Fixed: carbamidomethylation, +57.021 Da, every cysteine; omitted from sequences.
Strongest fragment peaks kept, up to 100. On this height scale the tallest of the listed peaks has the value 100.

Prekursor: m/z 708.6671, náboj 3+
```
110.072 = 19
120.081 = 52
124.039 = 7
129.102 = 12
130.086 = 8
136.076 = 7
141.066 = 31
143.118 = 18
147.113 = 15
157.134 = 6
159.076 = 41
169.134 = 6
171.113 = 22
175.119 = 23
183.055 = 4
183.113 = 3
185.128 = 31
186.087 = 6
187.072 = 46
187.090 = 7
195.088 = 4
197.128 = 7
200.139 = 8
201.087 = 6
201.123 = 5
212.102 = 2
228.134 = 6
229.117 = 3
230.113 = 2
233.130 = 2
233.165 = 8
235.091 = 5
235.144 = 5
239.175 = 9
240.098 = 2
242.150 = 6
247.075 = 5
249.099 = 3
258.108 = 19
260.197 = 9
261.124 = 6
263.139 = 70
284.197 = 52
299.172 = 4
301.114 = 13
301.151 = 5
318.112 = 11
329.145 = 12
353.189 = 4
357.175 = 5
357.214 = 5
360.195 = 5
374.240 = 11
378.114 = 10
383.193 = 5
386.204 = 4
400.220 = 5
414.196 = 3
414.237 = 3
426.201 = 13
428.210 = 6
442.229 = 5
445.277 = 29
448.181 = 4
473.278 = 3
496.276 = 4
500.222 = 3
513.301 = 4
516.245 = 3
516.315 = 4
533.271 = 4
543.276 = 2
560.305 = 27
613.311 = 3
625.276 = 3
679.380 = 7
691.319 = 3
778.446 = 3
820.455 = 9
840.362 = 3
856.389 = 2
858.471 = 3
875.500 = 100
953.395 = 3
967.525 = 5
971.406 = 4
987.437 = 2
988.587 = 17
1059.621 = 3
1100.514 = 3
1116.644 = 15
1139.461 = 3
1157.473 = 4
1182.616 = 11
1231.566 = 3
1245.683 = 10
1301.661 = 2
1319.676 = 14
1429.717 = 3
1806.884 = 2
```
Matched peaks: 110.072 (imm. H), 120.081 (imm. F), 129.102 (y1-H2O), 130.086 (y1-NH3), 147.113 (y1), 159.076 (a2), 187.072 (b2), 260.197 (y2), 299.172 (int. ANI), 301.114 (int. N[+0.9840]AN), 318.112 (b3), 357.175 (int. DLQ), 357.214 (y3-NH3), 374.240 (y3), 378.114 (int. MMD), 414.196 (int. N[+0.9840]ANI), 445.277 (y4), 448.181 (int. FN[+0.9840]AN), 543.276 (y5-NH3), 560.305 (y5), 820.455 (y7), 840.362 (b15^2), 967.525 (y8), 1139.461 (b11-H2O), 1157.473 (b11), 1182.616 (y11), 1301.661 (y12-H2O), 1319.676 (y12), 1429.717 (y13-H2O), 1806.884 (y16)
Match: GEMMDLQHGSAFLFN[+0.9840]ANIK (99%)
Molecular formula: C93H142N24O29S2
Calculated mass: 2122.9816 Da
Mass error: -1.0 ppm
Explained intensity: 36%
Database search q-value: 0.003
Protein: L-lactate dehydrogenase (LOC118272480, A0A9R0EMB6)
Position in protein: 76-94
Taxon: Spodoptera frugiperda
Observed mass: 2122.979 Da

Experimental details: The study covers Spodoptera frugiperda and Trichoplusia ni. Recorded for this sample: strain: Sf21; material: cells; extract: tryptic peptides, high pH reversed-phase prefractionated; method: MaxQuant Andromeda peak list, HCD FTMS. Digest: trypsin. Fragment m/z values are singly charged equivalents where a charge could be assigned, and as recorded otherwise.